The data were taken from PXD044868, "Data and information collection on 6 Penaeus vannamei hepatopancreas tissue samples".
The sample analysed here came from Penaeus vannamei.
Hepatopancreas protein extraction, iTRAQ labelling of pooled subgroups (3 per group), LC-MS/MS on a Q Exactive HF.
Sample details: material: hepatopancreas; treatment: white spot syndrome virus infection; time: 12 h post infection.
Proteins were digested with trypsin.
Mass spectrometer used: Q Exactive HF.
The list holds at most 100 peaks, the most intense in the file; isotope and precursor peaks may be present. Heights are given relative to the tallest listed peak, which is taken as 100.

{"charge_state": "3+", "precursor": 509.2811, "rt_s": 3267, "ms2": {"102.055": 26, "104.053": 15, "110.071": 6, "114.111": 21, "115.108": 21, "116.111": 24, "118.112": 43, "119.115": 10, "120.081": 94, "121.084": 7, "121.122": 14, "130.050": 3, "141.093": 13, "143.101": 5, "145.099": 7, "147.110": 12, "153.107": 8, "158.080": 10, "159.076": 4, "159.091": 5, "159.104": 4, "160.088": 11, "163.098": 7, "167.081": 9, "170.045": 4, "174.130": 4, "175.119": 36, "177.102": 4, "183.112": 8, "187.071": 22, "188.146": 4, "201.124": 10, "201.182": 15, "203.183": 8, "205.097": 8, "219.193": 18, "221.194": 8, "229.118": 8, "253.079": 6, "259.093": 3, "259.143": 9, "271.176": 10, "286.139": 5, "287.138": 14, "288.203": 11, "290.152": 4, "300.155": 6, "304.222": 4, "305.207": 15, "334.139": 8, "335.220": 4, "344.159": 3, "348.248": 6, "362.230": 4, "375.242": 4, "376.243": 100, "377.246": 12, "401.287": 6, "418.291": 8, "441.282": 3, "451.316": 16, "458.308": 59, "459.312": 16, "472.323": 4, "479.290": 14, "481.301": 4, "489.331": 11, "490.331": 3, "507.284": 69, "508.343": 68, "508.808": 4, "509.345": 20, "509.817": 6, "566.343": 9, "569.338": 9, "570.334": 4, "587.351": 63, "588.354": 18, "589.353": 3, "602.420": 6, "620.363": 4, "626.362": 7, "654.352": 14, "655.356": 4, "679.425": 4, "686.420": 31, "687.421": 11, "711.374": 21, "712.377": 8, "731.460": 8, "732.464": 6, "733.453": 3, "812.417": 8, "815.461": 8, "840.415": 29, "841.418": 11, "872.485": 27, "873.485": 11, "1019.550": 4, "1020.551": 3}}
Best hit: (+304.21)-AMFGEVEGLLR, probability 99%
Chemical formula: C61[13C]7H112N17[15N]O19S
Monoisotopic mass: 1524.8277 Da
Cleavages seen: 9 of 10
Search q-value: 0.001
From protein: Fucosyltransferase (C7M84_023747, A0A423U2Y0)
Position in protein: 103-113
Precursor neutral mass: 1524.821 Da
Residues whose order the peaks leave open: A1-M2
What each peak is: 102.055 = imm(E), 104.053 = imm(M), 114.111 = tag reporter, 115.108 = tag reporter, 116.111 = tag reporter, 118.112 = tag reporter, 119.115 = tag reporter, 121.122 = tag reporter, 159.076 = int. GE-CO, 175.119 = y1, 177.102 = int. FG-CO, 187.071 = int. GE, 201.124 = int. EV-CO, 205.097 = int. FG, 229.118 = int. EV, 271.176 = y2-NH3, 286.139 = int. GEV, 288.203 = y2, 300.155 = int. EGL, 334.139 = int. FGE, 401.287 = y3, 441.282 = y4-NH3, 458.308 = y4, 459.312 = y4 isotope, 479.290 = a2, 507.284 = b2, 569.338 = y5-H2O, 587.351 = y5, 588.354 = y5 isotope, 589.353 = y5 2nd isotope, 626.362 = a3, 654.352 = b3, 655.356 = b3 isotope, 686.420 = y6, 687.421 = y6 isotope, 711.374 = b4, 712.377 = b4 isotope, 815.461 = y7, 840.415 = b5, 841.418 = b5 isotope, 872.485 = y8, 873.485 = y8 isotope, 1019.550 = y9, 1020.551 = y9 isotope